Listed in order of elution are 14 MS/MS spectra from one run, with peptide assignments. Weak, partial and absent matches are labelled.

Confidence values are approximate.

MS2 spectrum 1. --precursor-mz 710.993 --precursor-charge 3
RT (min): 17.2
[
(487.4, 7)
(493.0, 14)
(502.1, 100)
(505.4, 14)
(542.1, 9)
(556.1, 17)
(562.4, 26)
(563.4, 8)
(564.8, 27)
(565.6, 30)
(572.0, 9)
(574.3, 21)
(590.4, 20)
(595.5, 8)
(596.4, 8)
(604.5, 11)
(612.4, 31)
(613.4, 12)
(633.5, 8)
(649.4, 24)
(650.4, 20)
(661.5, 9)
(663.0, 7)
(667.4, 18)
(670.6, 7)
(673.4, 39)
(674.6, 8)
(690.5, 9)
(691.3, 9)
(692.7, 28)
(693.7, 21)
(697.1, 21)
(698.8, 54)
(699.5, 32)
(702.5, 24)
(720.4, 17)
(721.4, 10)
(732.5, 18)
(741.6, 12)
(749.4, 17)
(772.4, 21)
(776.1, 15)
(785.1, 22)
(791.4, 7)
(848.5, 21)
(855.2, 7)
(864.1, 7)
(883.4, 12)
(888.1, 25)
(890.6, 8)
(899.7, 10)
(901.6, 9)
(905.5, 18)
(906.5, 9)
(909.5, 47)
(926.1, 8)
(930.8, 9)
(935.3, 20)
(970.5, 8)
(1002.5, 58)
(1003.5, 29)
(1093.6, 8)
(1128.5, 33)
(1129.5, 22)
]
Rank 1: HNAAMAASESGTPGGAASGTAASR selected as M+1 - secure
Mods: none
Precursor neutral mass: 2129.957 Da (M+1 peak)
Residues the ladder does not order: H1-A6, S8-E9, G11-T12, A22-R24
Assignments: 487.4 y5-H2O | 502.1 y12++ | 505.4 y5 | 562.4 y6 | 563.4 y6 isotope | 564.8 b12++ | 596.4 b6 | 649.4 y7 | 661.5 b15-H2O++ | 667.4 b7 | 670.6 b15++ | 720.4 y8 | 721.4 y8 isotope | 732.5 y17++ or b17-H2O++ | 741.6 b17++ | 776.1 b18-H2O++ | 785.1 b18++ | 791.4 y9 | 848.5 y10 | 864.1 b20++ | 883.4 b9 | 890.6 b21-H2O++ | 899.7 b21++ | 905.5 y11 | 906.5 y11 isotope | 926.1 b22-H2O++ | 970.5 b10 | 1002.5 y12 | 1003.5 y12 isotope | 1128.5 b12 | 1129.5 b12 isotope

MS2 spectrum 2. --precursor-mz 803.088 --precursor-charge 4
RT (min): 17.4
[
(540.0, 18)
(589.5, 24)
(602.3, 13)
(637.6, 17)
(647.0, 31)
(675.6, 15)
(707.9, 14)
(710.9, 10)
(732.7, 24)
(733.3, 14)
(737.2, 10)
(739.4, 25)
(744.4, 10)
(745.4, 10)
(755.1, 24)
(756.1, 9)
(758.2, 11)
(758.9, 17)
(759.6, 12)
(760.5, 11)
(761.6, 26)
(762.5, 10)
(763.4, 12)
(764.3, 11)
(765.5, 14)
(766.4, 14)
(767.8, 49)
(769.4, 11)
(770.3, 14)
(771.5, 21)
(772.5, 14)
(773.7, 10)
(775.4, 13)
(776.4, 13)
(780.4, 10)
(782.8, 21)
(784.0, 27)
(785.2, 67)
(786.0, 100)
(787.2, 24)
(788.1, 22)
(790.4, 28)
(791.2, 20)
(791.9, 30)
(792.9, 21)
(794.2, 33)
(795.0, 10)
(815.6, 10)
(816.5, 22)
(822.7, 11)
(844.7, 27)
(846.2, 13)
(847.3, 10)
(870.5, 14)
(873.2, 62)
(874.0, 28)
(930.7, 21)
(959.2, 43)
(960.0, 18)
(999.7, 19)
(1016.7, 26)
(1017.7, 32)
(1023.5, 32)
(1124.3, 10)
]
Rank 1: AAAGDAHTHMDVDGDGGGGGGEEREDAAGGGGAGAR selected as M+1 - probable
Mods: none
Precursor neutral mass: 3208.323 Da (M+1 peak)
Residues the ladder does not order: A1-V12, G17-D26, G29-R36
Assignments: 589.5 b12++ | 602.3 y8 | 647.0 b13++ | 744.4 y10 | 844.7 y20++ | 873.2 y21++ | 930.7 y22++ | 959.2 y23++

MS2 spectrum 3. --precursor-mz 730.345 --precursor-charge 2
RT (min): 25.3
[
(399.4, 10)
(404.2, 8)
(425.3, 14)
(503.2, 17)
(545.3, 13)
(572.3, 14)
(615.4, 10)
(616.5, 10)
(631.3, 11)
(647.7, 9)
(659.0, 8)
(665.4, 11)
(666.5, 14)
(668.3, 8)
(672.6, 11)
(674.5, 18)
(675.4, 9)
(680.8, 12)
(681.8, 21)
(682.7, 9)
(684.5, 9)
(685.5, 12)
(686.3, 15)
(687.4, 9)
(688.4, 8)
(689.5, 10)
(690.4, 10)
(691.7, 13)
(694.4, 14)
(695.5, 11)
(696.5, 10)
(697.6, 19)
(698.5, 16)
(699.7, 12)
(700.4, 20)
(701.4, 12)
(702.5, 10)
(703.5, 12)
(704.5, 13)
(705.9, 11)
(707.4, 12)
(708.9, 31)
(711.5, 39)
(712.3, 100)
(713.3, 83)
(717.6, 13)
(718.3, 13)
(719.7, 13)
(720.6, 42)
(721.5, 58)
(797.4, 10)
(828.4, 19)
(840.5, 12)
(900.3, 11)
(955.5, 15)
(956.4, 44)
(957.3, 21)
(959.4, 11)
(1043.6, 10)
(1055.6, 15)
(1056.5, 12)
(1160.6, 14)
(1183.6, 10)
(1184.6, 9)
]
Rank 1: M(ox)QQVQQQFYSR selected as M+1 - secure
Mods: oxidation on M1
Precursor neutral mass: 1458.675 Da (M+1 peak)
Residues the ladder does not order: M1-Q2, Y9-R11
Assignments: 404.2 b3 | 425.3 y3 | 503.2 b4 | 572.3 y4 | 631.3 b5 | 700.4 y5 | 701.4 y5 isotope | 720.6 p-H2O++ | 828.4 y6 | 956.4 y7 | 957.3 y7 isotope | 1055.6 y8 | 1056.5 y8 isotope | 1183.6 y9

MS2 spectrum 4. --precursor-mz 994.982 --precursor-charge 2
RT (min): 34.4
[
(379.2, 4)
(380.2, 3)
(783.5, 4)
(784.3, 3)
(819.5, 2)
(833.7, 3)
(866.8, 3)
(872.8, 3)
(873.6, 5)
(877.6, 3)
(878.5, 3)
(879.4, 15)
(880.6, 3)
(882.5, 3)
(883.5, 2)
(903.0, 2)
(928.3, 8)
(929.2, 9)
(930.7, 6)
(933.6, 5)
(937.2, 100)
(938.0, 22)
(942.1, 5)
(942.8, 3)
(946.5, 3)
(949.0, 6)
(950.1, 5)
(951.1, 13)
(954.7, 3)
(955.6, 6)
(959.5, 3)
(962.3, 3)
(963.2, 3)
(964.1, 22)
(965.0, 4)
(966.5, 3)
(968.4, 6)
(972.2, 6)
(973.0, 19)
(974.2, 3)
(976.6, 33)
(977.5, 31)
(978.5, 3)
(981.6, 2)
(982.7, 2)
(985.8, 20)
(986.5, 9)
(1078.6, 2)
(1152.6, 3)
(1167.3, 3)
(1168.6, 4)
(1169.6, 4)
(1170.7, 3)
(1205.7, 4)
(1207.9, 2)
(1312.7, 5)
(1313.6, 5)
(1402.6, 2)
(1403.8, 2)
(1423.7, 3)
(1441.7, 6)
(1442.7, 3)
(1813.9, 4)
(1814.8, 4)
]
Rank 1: DKFREC(cam)GNVVYTNVMR selected as M+1 - secure
Mods: carbamidomethylation on C6
Precursor neutral mass: 1987.949 Da (M+1 peak)
Residues the ladder does not order: K2-E5, G7-N8, Y11-M15
Assignments: 783.5 y6 | 819.5 b6-NH3 | 882.5 y7 | 937.2 y15++ | 981.6 y8 | 985.8 p-H2O++ | 1152.6 y10 | 1205.7 b10 | 1312.7 y11 | 1313.6 y11 isotope | 1423.7 y12-H2O | 1813.9 b15 | 1814.8 b15 isotope

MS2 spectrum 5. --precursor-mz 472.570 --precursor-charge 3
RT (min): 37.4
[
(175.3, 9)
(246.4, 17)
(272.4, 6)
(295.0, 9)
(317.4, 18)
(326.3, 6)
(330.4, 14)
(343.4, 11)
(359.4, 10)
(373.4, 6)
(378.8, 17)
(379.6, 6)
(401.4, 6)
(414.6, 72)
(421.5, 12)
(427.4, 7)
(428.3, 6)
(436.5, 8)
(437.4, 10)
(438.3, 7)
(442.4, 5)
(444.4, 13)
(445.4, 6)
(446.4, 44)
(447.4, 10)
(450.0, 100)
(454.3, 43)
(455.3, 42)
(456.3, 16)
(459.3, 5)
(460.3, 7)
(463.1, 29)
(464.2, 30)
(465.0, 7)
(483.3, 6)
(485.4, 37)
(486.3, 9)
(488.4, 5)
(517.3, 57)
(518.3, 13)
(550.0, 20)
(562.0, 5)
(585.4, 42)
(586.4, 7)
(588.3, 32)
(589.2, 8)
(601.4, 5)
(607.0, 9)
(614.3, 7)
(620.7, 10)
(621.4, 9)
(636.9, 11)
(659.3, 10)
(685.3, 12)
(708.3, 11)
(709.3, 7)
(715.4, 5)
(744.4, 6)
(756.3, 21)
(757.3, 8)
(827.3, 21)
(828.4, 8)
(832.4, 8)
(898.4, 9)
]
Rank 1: AAAEEAAAAAAAEAAR selected as M+1 - secure
Mods: none
Precursor neutral mass: 1414.688 Da (M+1 peak)
Residues the ladder does not order: E4-A7
Assignments: 175.3 y1 | 246.4 y2 | 295.0 y6++ | 317.4 y3 | 330.4 y7++ | 343.4 b8++ or b4 | 378.8 b9++ | 401.4 y9++ | 414.6 b10++ | 446.4 y4 | 447.4 y4 isotope | 450.0 b11++ | 454.3 b5-H2O | 485.4 b12++ | 517.3 y5 | 518.3 y5 isotope | 550.0 b13++ | 585.4 b14++ | 588.3 y6 | 589.2 y6 isotope | 601.4 y13++ | 614.3 b7 | 636.9 y14++ | 659.3 y7 | 685.3 b8 | 756.3 b9 | 757.3 b9 isotope | 827.3 b10 | 828.4 b10 isotope | 898.4 b11

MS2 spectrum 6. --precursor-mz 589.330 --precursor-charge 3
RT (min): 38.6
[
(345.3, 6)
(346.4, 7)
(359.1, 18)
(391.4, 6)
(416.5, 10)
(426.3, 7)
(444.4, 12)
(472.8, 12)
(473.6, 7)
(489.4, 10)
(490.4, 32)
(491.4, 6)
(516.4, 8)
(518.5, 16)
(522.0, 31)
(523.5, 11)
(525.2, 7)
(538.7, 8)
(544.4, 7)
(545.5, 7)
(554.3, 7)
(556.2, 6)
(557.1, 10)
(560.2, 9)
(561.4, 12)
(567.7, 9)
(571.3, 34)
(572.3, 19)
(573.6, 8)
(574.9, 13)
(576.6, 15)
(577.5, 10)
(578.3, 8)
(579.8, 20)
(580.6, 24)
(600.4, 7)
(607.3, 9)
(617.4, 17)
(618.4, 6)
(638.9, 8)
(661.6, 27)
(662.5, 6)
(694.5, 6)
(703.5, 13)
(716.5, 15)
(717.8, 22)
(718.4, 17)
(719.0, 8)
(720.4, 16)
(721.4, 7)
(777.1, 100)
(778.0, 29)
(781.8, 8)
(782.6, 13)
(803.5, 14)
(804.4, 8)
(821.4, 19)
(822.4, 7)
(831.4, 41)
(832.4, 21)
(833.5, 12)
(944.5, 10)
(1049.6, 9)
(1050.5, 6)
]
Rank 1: SDKLYLTIDVQDVKK selected as M+1 - secure
Mods: none
Precursor neutral mass: 1764.968 Da (M+1 peak)
Residues the ladder does not order: S1-D2, D12-K15
Assignments: 416.5 y7++ | 426.3 b4-H2O | 444.4 b4 | 472.8 y8++ | 489.4 y4 | 522.0 y13+++ | 523.5 y9++ | 525.2 b9++ | 574.9 b10++ | 579.8 y10++ | 600.4 y5-NH3 | 607.3 b5 | 617.4 y5 | 618.4 y5 isotope | 638.9 b11++ | 661.6 y11++ | 716.5 y6 | 717.8 y12++ | 720.4 b6 | 721.4 b6 isotope | 803.5 b7-H2O | 804.4 b7-H2O isotope | 821.4 b7 | 822.4 b7 isotope | 831.4 y7 | 832.4 y7 isotope | 944.5 y8 | 1049.6 b9 | 1050.5 b9 isotope

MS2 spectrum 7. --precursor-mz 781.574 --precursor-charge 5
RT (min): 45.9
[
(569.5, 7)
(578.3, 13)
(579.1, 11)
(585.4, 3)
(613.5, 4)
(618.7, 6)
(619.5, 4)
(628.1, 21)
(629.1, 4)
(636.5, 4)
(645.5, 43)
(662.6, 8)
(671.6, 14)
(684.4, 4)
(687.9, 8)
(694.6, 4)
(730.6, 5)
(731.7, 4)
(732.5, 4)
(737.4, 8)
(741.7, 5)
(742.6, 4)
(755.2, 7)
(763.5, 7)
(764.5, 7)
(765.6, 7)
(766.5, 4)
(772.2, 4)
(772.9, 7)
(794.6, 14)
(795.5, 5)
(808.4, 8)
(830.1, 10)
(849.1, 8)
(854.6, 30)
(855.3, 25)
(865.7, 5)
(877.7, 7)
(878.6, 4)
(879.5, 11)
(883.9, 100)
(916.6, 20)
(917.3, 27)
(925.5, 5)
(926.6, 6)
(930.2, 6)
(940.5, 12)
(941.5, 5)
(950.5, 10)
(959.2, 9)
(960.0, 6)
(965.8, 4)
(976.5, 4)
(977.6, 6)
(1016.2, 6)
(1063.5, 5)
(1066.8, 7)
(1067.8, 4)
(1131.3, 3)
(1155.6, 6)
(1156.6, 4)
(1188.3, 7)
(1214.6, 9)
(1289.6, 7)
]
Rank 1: WLHFTPSASGAVSWNETTAEAAGAADDSSHSTVSKPTK selected as M+2 - probable
Mods: none
Precursor neutral mass: 3902.834 Da (M+2 peak)
Residues the ladder does not order: W1-A8, G10-A11, N15-A21, G23-K38
Assignments: 578.3 b11++ | 628.1 b12++ | 671.6 b13++ | 794.6 y16++ | 830.1 y17++ | 854.6 y25+++ | 916.6 y27+++ | 940.5 b8 | 941.5 b8 isotope | 959.2 y29+++ | 1155.6 b11 | 1156.6 b11 isotope | 1188.3 y24++

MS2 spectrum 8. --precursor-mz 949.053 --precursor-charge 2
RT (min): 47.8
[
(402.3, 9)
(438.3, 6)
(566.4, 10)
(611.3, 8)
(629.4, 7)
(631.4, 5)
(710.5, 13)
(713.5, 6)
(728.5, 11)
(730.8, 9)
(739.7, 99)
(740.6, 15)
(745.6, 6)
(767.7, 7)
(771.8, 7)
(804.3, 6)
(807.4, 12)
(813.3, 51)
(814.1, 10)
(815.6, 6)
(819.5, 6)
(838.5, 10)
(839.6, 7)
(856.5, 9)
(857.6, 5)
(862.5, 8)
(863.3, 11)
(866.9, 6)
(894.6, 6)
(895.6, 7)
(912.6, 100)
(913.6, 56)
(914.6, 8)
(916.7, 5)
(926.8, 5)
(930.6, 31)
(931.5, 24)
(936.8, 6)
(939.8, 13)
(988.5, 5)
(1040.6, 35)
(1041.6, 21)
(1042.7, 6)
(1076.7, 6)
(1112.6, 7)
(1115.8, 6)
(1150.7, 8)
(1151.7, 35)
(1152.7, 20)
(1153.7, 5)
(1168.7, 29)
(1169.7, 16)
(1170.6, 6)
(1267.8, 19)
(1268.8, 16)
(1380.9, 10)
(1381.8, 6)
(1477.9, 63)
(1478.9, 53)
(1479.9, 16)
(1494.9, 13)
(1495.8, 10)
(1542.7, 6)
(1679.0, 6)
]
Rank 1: ATVFPLVQKPALNDLAAK selected as M+1 - secure
Mods: none
Precursor neutral mass: 1896.091 Da (M+1 peak)
Residues the ladder does not order: A1-T2, A11-L12, N13-D14, L15-A16, A17-K18
Assignments: 402.3 y4 | 611.3 b6-H2O | 629.4 b6 | 631.4 y6 | 710.5 b7-H2O | 728.5 b7 | 739.7 y14++ | 813.3 y15++ | 815.6 y8 | 838.5 b8-H2O | 856.5 b8 | 857.6 b8 isotope | 862.5 y16++ | 894.6 y9-H2O | 895.6 y9-NH3 | 912.6 y9 | 913.6 y9 isotope | 939.8 p-H2O++ | 1040.6 y10 | 1041.6 y10 isotope | 1150.7 y11-H2O | 1151.7 y11-NH3 | 1168.7 y11 | 1169.7 y11 isotope | 1267.8 y12 | 1268.8 y12 isotope | 1380.9 y13 | 1381.8 y13 isotope | 1477.9 y14 | 1478.9 y14 isotope | 1494.9 b14 | 1495.8 b14 isotope | 1679.0 b16

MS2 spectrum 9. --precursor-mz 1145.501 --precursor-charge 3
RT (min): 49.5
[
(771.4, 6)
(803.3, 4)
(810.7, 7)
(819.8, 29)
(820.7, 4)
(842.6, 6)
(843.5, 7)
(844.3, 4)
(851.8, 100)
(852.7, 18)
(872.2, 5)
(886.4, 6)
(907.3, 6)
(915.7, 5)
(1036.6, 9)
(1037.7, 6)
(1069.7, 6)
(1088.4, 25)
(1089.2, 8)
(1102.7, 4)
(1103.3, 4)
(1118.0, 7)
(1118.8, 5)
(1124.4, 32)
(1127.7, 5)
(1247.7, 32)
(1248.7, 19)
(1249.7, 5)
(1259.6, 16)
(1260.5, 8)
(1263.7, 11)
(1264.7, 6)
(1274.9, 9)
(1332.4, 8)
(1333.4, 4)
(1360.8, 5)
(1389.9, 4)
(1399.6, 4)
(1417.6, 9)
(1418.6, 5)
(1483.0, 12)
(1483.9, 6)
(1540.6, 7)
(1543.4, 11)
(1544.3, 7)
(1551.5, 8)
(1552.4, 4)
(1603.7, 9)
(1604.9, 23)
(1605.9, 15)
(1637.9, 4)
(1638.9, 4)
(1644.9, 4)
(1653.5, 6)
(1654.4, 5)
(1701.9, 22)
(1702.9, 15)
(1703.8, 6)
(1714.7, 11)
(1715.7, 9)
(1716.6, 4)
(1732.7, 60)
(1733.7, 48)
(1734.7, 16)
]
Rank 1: KPEDWDDEEDGTWEPPM(ox)IPNPEYKGEWK selected as M+1 - favoured; or KPEDWDDEEDGTWEPPM(ox)IPN(deam)PEYKGEWK - outside chance
The extra dalton could be deamidation or an isotope peak.
Precursor neutral mass: 3433.481 Da (M+1 peak)
Assignments under the best match: 771.4 b6 | 851.8 y14++ | 886.4 b7 | 1036.6 y8 | 1088.4 y18++ | 1247.7 y10 | 1248.7 y10 isotope | 1259.6 b10 | 1260.5 b10 isotope | 1274.9 y21++ | 1332.4 y22++ | 1360.8 y11 | 1389.9 y23++ | 1399.6 b12-H2O | 1417.6 b12 | 1418.6 b12 isotope | 1483.0 y24++ | 1551.5 b26++ | 1603.7 b13 | 1604.9 y13 | 1605.9 y13 isotope | 1653.5 y27++ | 1701.9 y14 | 1702.9 y14 isotope | 1714.7 b14-H2O | 1715.7 b14-H2O isotope | 1732.7 b14 | 1733.7 b14 isotope

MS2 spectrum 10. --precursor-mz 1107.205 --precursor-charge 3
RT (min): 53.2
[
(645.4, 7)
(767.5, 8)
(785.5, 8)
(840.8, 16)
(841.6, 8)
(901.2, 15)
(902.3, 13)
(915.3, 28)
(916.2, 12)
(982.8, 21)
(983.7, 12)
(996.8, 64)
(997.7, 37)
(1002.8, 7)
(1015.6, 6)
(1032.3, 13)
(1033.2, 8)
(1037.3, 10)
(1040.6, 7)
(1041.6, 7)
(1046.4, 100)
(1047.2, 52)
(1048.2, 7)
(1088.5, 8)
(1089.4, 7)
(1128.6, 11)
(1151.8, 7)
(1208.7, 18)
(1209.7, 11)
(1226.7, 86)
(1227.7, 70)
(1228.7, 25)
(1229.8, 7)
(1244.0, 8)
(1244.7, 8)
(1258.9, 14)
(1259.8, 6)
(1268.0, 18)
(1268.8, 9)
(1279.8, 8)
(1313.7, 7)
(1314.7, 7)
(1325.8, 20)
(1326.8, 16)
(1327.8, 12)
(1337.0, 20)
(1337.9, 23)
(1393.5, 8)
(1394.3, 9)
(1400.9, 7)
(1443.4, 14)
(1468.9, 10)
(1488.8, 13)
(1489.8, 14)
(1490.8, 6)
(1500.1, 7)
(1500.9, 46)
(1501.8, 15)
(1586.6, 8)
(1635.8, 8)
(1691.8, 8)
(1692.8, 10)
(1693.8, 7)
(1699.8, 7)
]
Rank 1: FRDTPFYISGESYAGHYVPN(deam)LAADIVDGNK selected as M+2 - uncertain; or FRDTPFYISGESYAGHYVPNLAADIVDGNK selected as M+3 - outside chance
The extra dalton could be deamidation or an isotope peak.
Precursor neutral mass: 3318.593 Da (M+2 peak)
Assignments under the best match: 645.4 y6 | 901.2 y25+++ | 915.3 b16++ | 996.8 b17++ | 1015.6 y10 | 1037.3 b18-H2O++ | 1040.6 b8 | 1046.4 b18++ | 1208.7 b21++ | 1279.8 b23++ | 1313.7 b11 | 1314.7 b11 isotope | 1337.0 b24++ | 1393.5 b25++ | 1400.9 b12 | 1443.4 b26++ | 1489.8 y14 | 1490.8 y14 isotope | 1500.9 b27++ | 1586.6 b29++ | 1691.8 b15 | 1692.8 b15 isotope

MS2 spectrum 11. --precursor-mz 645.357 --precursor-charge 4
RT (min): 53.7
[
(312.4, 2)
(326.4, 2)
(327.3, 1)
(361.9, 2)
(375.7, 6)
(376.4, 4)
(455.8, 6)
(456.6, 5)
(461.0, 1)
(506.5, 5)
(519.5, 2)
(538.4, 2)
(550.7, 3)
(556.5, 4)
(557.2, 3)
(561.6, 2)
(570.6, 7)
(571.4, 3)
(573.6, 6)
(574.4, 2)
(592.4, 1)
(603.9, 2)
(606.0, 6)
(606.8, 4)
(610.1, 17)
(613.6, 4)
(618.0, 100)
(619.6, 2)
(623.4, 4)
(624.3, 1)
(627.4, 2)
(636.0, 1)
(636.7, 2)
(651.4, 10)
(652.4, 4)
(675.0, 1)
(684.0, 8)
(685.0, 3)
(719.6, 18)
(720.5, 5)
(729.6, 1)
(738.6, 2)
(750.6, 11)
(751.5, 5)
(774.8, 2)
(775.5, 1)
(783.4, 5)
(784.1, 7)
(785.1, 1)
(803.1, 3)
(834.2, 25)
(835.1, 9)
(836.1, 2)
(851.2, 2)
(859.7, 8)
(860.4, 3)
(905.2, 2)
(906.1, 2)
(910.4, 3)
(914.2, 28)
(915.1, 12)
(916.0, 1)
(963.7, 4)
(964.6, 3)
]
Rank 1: AVRPGGIVC(cam)TQAESLWLHLDIIK selected as M+2 - secure
Mods: carbamidomethylation on C9
Precursor neutral mass: 2577.399 Da (M+2 peak)
Residues the ladder does not order: A1-G6, E13-K23
Assignments: 538.4 b6 | 606.0 b12++ | 610.1 y15+++ | 651.4 b7 | 652.4 b7 isotope | 684.0 y11++ | 719.6 y12++ | 750.6 b8 | 751.5 b8 isotope | 783.4 y13++ | 834.2 y14++ | 910.4 b9 | 914.2 y15++ | 963.7 y16++

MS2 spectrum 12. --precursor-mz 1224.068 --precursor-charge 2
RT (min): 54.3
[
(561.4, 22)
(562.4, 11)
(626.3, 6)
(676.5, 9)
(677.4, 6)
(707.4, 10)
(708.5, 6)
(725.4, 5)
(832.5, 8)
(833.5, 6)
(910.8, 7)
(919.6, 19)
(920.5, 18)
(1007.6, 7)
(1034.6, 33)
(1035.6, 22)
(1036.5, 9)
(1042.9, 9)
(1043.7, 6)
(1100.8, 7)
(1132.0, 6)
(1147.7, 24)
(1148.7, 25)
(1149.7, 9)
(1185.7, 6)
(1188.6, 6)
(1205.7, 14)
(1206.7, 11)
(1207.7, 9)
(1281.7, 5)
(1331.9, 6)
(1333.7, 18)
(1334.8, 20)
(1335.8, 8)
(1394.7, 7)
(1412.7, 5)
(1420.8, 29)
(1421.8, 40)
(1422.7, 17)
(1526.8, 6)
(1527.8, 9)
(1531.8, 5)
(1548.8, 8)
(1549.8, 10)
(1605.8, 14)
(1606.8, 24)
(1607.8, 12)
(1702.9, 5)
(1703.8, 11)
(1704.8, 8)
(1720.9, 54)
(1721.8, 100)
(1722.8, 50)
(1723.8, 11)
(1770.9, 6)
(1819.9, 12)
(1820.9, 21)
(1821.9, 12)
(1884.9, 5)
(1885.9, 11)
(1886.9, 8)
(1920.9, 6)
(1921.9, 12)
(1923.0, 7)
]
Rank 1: FVDYTVN(deam)GQSWLDSGVDGPYPK selected as M+2 - favoured; or FVDYTVNGQ(deam)SWLDSGVDGPYPK selected as M+2 - outside chance
Precursor neutral mass: 2446.121 Da (M+2 peak)
Assignments under the best match: 561.4 y5 | 562.4 y5 isotope | 626.3 b5 | 676.5 y6 | 707.4 b6-H2O | 708.5 b6-H2O isotope | 725.4 b6 | 832.5 y8 | 910.8 y17++ | 919.6 y9 | 1007.6 b9-H2O | 1034.6 y10 | 1035.6 y10 isotope | 1147.7 y11 | 1281.7 b11-NH3 | 1333.7 y12 | 1394.7 b12-NH3 | 1420.8 y13 | 1526.8 b13 | 1531.8 y14-NH3 | 1548.8 y14 | 1605.8 y15 | 1702.9 y16-H2O | 1703.8 y16-NH3 | 1704.8 y16-NH3 isotope | 1720.9 y16 | 1819.9 y17 | 1884.9 b17 | 1920.9 y18

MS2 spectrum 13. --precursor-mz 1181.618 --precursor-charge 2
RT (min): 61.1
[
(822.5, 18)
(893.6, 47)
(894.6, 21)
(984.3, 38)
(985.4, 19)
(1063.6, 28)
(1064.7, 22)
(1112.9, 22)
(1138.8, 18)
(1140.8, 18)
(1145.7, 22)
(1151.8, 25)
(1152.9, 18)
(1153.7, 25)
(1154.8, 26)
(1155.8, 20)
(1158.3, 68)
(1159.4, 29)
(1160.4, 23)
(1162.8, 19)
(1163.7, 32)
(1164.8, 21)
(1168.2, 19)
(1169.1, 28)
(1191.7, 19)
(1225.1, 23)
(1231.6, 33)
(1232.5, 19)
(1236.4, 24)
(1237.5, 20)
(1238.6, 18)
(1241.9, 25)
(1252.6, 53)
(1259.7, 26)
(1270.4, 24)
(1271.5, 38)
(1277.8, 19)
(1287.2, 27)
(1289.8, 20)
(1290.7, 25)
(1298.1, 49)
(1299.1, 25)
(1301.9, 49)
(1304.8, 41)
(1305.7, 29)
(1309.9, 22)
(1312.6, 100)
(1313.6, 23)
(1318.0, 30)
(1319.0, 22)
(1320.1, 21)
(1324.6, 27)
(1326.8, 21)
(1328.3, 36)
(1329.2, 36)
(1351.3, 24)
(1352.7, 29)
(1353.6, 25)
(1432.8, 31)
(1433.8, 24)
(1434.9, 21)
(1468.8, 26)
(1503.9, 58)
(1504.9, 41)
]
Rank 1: QLLEDC(cam)VAQIQAVAEATGAVFK selected as M+1 - favoured
Precursor neutral mass: 2361.221 Da (M+1 peak)
Assignments: 822.5 y8 | 893.6 y9 | 894.6 y9 isotope | 1063.6 y11 | 1064.7 y11 isotope | 1153.7 b10-NH3 | 1191.7 y12 | 1304.8 y13 | 1305.7 y13 isotope | 1352.7 b12-NH3 | 1353.6 b12-NH3 isotope | 1432.8 y14 | 1433.8 y14 isotope | 1468.8 b13 | 1503.9 y15 | 1504.9 y15 isotope

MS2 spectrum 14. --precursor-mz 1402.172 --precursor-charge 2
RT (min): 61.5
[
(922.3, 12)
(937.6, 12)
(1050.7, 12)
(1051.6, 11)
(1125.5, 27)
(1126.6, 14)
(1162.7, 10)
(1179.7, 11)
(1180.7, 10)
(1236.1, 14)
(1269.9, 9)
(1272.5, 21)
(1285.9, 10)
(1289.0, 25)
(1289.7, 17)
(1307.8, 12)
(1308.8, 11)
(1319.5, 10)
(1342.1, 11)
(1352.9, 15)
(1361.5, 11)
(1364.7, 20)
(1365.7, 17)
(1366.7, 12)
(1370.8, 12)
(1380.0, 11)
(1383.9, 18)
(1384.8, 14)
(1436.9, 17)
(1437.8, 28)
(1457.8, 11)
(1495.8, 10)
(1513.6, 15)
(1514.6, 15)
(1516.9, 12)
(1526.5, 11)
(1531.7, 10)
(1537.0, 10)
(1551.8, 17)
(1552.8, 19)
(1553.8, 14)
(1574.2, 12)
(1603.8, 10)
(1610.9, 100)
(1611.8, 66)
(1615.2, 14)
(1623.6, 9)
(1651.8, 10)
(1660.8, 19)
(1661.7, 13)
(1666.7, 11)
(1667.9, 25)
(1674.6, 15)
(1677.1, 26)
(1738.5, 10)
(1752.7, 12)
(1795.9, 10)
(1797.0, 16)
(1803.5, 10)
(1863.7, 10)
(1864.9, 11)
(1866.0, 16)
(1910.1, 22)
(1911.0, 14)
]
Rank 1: AFIFGLEDLEDDEKELC(cam)FNILDR selected as M+2 - probable; or AFIFGLEDLEDDEKELC(cam)FN(deam)ILDR selected as M+1 - outside chance
The extra dalton could be deamidation or an isotope peak.
Mods: carbamidomethylation on C17
Precursor neutral mass: 2802.329 Da (M+2 peak)
Residues the ladder does not order: A1-L9, C17-R23
Assignments under the best match: 937.6 y7 | 1050.7 y8 | 1179.7 y9 | 1180.7 y9 isotope | 1289.7 y10-H2O | 1307.8 y10 | 1308.8 y10 isotope | 1436.9 y11 | 1551.8 y12 | 1552.8 y12 isotope | 1666.7 y13 | 1795.9 y14

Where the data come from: Organism of origin: Chlamydomonas reinhardtii. Recorded for this sample: run type: fraction series; material: whole cells; fraction: 50. Enzymatic digestion was performed using trypsin. Tandem mass spectra were obtained by CID. Expect fragment mass errors of up to 0.5 m/z.